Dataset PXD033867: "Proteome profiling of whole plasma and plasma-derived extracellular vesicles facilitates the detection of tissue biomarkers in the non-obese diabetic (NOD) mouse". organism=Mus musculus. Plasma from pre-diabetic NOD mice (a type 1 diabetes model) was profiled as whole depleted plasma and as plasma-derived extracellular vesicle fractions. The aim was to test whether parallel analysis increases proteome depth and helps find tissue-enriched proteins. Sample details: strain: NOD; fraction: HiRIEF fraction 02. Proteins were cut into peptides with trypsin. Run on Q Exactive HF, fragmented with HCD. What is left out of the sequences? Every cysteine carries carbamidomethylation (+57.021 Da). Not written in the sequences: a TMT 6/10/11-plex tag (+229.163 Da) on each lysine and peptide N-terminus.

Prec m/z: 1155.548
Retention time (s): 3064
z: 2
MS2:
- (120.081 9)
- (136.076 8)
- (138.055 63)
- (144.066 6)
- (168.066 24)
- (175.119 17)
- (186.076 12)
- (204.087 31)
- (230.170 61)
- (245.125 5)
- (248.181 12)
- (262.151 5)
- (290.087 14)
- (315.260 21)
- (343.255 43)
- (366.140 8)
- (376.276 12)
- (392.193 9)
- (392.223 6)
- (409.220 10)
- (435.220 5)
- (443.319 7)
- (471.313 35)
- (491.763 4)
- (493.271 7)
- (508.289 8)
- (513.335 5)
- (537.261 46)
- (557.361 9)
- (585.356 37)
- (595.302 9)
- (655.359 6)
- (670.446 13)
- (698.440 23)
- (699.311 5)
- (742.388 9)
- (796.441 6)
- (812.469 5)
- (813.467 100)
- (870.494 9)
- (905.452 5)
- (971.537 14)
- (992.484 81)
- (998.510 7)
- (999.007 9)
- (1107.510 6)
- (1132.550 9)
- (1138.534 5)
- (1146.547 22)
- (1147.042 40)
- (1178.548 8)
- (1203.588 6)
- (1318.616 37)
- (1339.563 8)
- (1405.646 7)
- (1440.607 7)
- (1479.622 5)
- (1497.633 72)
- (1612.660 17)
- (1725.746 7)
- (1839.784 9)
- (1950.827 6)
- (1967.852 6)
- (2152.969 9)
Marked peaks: no ion series assigned
Best match: none found
Neutral mass: 2309.081 Da